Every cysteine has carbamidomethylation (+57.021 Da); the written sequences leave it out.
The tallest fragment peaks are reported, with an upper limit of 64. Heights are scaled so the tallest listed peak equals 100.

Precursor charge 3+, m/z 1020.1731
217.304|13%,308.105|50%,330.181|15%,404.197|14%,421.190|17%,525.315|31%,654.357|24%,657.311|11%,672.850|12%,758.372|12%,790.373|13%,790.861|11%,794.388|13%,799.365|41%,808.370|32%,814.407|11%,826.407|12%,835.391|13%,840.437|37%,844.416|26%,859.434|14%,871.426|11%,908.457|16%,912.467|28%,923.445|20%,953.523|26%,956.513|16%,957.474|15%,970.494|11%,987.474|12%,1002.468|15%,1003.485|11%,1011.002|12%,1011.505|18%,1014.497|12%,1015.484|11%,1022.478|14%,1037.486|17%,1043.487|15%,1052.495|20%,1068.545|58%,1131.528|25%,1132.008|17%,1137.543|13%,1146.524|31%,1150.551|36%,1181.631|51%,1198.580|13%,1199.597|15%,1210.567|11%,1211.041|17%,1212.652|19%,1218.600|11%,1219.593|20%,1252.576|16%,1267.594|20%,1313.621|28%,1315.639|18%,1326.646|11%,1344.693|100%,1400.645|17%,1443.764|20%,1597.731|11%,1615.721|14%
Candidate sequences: {"GLSSYLHTYQYSNTVYLDLWEHLQK": "99%"}
Elemental formula: C142H204N34O42 | Share of listed intensity explained: 48% | Bonds covered: 13 of 24 | Order not fixed by the main ion series: G1-L6, H7-T8, Y9-Q10, N13-T14, H22-K25
Fragment assignments:
* 525.315 = y4
* 654.357 = y5
* 840.437 = y6
* 953.523 = y7
* 1068.545 = y8
* 1181.631 = y9
* 1344.693 = y10
* 672.850 = y10(2+)
* 1443.764 = y11
* 1219.593 = y19(2+)
* 859.434 = b8
* 1150.551 = b10
* 1313.621 = b11
* 657.311 = b11(2+)
* 1400.645 = b12
* 1615.721 = b14
* 808.370 = b14(2+)
* 1267.594 = b21(2+)
* 1597.731 = b14-18
* 799.365 = b14-18(2+)
* 987.474 = b17-17(2+)
* 1014.497 = precursor-17(3+)

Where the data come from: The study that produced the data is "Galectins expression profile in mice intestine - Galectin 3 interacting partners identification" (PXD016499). The sample derives from Mus musculus. Sample conditions: strain: C57BL/6; material: jejunum enterocytes. The protein sample was treated with trypsin for digestion. Precursors were fragmented using HCD.